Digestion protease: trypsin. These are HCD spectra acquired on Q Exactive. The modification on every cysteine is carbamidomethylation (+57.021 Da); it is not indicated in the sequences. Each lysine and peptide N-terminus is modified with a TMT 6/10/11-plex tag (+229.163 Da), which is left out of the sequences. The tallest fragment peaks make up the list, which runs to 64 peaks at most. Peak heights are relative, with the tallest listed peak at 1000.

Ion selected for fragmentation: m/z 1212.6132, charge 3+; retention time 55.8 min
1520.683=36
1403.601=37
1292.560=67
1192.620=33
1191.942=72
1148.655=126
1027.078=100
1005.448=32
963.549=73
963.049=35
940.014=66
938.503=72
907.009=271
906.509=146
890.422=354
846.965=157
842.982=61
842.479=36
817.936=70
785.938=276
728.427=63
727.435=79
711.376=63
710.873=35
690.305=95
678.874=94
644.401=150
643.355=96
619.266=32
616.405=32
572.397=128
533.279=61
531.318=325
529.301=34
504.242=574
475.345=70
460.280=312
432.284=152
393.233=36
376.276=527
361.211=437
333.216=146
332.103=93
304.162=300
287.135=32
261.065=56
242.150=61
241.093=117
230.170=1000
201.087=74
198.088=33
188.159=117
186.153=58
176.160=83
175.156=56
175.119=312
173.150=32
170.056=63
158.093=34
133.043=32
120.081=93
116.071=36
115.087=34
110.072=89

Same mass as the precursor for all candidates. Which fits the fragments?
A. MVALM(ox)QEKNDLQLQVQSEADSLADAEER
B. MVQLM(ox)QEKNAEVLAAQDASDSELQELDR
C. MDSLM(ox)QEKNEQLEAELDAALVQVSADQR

A: MVALM(ox)QEKNDLQLQVQSEADSLADAEER.

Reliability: firm
Fragment ions: 158.09 y1-NH3 | 175.12 y1 | 201.09 EA internal | 230.17 intact tag | 242.15 LQ internal | 287.14 y2-NH3 | 304.16 y2 | 333.22 a1 | 361.21 b1 | 432.28 a2 | 460.28 b2 | 504.24 y4 | 531.32 b3 | 616.41 a4 | 619.27 y5 | 644.40 b4 | 690.31 y6 | 727.44 b5-CH4SO | 817.94 b10^2+ | 890.42 y8 | 938.50 b12^2+ | 1005.45 y9 | 1292.56 y12 | 1403.60 y13-NH3